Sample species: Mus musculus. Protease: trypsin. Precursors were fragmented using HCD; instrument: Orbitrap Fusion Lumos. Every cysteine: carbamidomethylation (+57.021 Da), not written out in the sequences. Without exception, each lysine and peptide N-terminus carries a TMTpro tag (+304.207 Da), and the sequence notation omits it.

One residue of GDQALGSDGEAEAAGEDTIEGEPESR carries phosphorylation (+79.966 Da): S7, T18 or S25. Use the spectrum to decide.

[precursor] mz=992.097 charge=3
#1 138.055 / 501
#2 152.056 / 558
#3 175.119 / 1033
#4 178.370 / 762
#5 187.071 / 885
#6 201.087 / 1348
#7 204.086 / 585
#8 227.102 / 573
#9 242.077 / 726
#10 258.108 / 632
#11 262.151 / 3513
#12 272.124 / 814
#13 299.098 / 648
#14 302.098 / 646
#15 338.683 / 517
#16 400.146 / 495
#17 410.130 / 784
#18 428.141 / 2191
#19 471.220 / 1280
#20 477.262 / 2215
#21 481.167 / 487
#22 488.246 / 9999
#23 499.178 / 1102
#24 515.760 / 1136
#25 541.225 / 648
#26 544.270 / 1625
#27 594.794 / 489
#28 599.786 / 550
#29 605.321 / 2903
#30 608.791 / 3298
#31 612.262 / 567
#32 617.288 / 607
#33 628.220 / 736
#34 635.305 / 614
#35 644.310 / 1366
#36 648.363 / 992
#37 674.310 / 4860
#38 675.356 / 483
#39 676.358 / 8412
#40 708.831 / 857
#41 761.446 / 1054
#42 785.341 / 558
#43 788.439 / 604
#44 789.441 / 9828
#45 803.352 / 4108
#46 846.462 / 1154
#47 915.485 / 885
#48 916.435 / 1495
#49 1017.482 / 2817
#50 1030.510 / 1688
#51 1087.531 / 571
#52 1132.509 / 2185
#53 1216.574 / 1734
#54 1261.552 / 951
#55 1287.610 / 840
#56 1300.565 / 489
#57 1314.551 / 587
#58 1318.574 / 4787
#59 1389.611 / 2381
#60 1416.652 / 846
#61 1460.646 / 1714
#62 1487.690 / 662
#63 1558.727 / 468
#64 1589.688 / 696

The location is S7: GDQALGS[+79.9663]DGEAEAAGEDTIEGEPESR. The ions y(9) at 1017.482, y(12) at 1318.574 and y(13) at 1389.611 fit S7 and not T18. Judged by y(4) at 488.246, y(6) at 674.310 and y(12) at 1318.574, the fit is to S7 and not to S25.

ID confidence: 0.99
Peak assignments: y(1) at 175.119, y(2) at 262.151, y(4) at 488.246, y(5) at 617.288, y(6) at 674.310, y(7) at 803.352, y(8) at 916.435, y(9) at 1017.482, y(10) at 1132.509, y(11) at 1261.552, y(12) at 1318.574, y(13) at 1389.611, y(14) at 1460.646, y(15) at 1589.688, b(2) at 477.262, b(3) at 605.321, b(4) at 676.358, b(5) at 789.441, b(6) at 846.462, b(10) at 1314.551, y(4)-17 at 471.220, y(7)-18 at 785.341, y(12)-18 at 1300.565, b(7)-98 at 915.485, b(8)-98 at 1030.510, b(9)-98 at 1087.531, b(10)-98 at 1216.574, b(11)-98 at 1287.610, b(12)-98 at 1416.652, b(13)-98 at 1487.690, b(14)-98 at 1558.727, a(4) at 648.363, a(5) at 761.446, internal GE at 187.071, internal EA at 201.087, internal EP at 227.102, internal GEA at 258.108, internal AEA at 272.124, internal DGE at 302.098